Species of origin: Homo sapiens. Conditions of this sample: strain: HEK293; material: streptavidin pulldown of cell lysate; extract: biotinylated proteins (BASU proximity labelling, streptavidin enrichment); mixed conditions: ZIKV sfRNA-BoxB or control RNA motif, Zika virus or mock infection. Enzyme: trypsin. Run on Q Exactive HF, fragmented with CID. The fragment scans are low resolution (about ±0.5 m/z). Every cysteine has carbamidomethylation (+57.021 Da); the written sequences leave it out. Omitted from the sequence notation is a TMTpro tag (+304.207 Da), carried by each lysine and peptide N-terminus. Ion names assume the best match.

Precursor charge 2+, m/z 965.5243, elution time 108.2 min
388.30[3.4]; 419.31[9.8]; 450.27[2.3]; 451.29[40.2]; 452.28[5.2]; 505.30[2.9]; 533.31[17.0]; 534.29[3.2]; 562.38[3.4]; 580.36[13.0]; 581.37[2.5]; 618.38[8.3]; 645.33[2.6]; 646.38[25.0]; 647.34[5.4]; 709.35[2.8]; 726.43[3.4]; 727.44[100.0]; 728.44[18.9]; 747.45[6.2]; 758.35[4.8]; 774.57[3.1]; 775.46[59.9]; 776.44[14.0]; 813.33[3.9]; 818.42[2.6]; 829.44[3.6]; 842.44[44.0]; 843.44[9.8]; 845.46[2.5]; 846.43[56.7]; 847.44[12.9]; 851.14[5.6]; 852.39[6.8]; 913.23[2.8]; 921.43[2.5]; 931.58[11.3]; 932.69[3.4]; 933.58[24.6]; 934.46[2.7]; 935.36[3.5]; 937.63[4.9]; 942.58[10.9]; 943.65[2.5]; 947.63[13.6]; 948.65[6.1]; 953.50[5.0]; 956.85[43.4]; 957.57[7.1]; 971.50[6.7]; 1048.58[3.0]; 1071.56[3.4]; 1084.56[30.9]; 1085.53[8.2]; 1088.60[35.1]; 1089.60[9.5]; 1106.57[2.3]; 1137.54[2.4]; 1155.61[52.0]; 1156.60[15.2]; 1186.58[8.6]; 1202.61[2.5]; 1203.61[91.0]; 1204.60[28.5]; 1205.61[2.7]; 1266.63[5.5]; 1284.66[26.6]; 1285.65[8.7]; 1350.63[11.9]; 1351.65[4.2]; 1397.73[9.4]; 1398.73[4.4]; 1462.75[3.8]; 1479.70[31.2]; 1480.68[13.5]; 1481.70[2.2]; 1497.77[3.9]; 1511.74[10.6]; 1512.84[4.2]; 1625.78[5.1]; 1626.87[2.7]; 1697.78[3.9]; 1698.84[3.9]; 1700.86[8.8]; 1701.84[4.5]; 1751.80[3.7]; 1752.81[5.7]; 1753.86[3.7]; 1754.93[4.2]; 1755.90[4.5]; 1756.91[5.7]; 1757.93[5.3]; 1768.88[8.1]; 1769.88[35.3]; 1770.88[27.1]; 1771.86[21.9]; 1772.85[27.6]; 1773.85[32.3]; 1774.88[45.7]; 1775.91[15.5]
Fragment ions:
* 451.29 = y1
* 580.36 = y2
* 727.44 = y3
* 842.44 = y4
* 971.50 = y5
* 1084.56 = y6
* 1155.61 = y7
* 1284.66 = y8
* 1397.73 = y9
* 1511.74 = y10
* 419.31 = b1
* 533.31 = b2
* 646.38 = b3
* 775.46 = b4
* 846.43 = b5
* 1088.60 = b7
* 1203.61 = b8
* 1350.63 = b9
* 1479.70 = b10
* 562.38 = y2-H2O
* 709.35 = y3-H2O
* 953.50 = y5-H2O
* 1137.54 = y7-H2O
* 1266.63 = y8-H2O
* 758.35 = b4-NH3
* 829.44 = b5-NH3
* 942.58 = b6-NH3
* 1071.56 = b7-NH3
* 1186.58 = b8-NH3
* 1462.75 = b10-NH3
* 505.30 = a2
* 618.38 = a3
* 747.45 = a4
* 818.42 = a5
* 931.58 = a6
* 956.85 = precursor-H2O++
* 452.28 = y1 iso1
* 534.29 = b2 iso1
* 581.37 = y2 iso1
* 647.34 = b3 iso1
* 728.44 = y3 iso1
* 776.44 = b4 iso1
* 843.44 = y4 iso1
* 847.44 = b5 iso1
* 943.65 = b6-NH3 iso1
* 1085.53 = y6 iso1
* 1089.60 = b7 iso1
* 1156.60 = y7 iso1
* 1204.60 = b8 iso1
* 1285.65 = y8 iso1
* 1351.65 = b9 iso1
* 1398.73 = y9 iso1
* 1480.68 = b10 iso1
* 1512.84 = y10 iso1
Proposed peptide: NNLEALEDFEK 99%
PTMs: only the fixed ones; Chemical formula: C73[13C]14H138N16[15N]4O28; Calculated mass: 1929.0341 Da; Precursor mass error: -0.0 ppm; Order not shown by the fragments: none